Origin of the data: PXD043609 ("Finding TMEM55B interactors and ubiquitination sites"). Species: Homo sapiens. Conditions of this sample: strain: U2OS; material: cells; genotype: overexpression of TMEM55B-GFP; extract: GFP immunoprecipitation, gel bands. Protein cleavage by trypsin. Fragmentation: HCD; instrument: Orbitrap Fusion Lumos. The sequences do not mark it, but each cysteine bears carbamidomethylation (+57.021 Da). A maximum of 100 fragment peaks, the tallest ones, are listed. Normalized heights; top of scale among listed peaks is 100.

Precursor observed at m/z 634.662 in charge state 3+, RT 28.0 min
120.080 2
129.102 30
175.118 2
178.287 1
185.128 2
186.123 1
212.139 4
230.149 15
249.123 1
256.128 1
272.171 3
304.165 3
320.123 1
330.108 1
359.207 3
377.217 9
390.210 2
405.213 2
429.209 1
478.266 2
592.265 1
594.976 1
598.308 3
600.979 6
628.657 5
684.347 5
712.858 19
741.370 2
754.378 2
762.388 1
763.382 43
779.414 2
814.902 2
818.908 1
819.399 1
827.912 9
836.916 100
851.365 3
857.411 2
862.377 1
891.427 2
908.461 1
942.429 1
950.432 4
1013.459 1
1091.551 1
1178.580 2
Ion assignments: y1 +R = 175.118 | y2 +P = 272.171 | y6 = 779.414 | y6^2+ = 390.210 | y7 +E = 908.461 | y10^2+ +SSI = 598.308 | y12^2+ +TA = 684.347 | y13^2+ +G = 712.858 | y14^2+ +T = 763.382 | y15^2+ +F = 836.916 | y16^3+ +K = 600.979 | b2 +TK = 230.149 | b3 +F = 377.217 | b4 +T = 478.266 | y6-NH3 = 762.388 | y7-NH3 = 891.427 | y9-NH3 = 1091.551 | y10-NH3 = 1178.580 | y14-H2O^2+ = 754.378 | y15-H2O^2+ = 827.912 | b2-H2O = 212.139 | b3-H2O = 359.207 | precursor-H2O^3+ = 628.657 | int(FT) = 249.123 | imm. F = 120.080
Candidate: TKFTGTASSIEYSTRPR
Match confidence: firm, 99%
Modifications: none
Formula: C82H132N24O28
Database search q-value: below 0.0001
From protein: Sorting nexin-16 (SNX16, P57768)
Protein positions: 75-91
Order not fixed by the main ion series: T6-A7, S8-I10, Y12-R15